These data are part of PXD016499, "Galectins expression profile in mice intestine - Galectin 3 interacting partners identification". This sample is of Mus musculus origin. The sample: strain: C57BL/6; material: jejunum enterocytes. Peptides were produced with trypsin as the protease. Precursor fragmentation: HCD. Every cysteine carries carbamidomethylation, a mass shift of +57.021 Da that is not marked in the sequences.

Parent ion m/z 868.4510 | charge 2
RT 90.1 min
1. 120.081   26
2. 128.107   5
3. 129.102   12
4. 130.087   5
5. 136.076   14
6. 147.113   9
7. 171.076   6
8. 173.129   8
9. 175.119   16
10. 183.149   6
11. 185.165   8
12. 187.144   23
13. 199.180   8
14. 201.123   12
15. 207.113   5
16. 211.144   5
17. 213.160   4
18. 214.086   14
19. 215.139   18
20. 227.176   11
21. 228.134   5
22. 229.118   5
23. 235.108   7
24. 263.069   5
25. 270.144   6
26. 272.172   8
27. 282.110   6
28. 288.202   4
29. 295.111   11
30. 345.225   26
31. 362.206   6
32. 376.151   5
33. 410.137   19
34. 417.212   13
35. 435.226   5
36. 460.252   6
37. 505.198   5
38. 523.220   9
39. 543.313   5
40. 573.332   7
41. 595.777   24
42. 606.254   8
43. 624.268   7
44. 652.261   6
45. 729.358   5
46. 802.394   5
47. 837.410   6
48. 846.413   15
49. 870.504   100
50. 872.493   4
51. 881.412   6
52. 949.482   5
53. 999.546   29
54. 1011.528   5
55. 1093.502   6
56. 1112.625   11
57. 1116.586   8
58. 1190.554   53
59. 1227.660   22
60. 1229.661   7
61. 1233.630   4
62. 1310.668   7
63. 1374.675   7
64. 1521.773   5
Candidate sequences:
  TLFM[+15.9949]DLEPTVIDGIR: very strong, 99%
Calculated monoisotopic mass: 1734.8862 Da
Matched intensity: 57%
Bond coverage: 11 of 14
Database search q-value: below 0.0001
Organism: Mus musculus
Fragment assignments:
175.12: y(1)
288.20: y(2)
345.23: y(3)
460.25: y(4)
573.33: y(5)
870.50: y(8)
999.55: y(9)
1112.63: y(10)
1227.66: y(11)
1374.68: y(12)
1521.77: y(13)
215.14: b(2)
362.21: b(3)
624.27: b(5)
606.25: b(5)-H2O
802.39: b(7)-CH4SO
187.14: a(2)
173.13: int TV-CO
185.17: int VI-CO
201.12: int TV
213.16: int VI
229.12: int DL
263.07: int M[+15.9949]D
295.11: int FM[+15.9949]
376.15: int M[+15.9949]DL
410.14: int FM[+15.9949]D
505.20: int M[+15.9949]DLE
523.22: int LFM[+15.9949]D
120.08: immonium F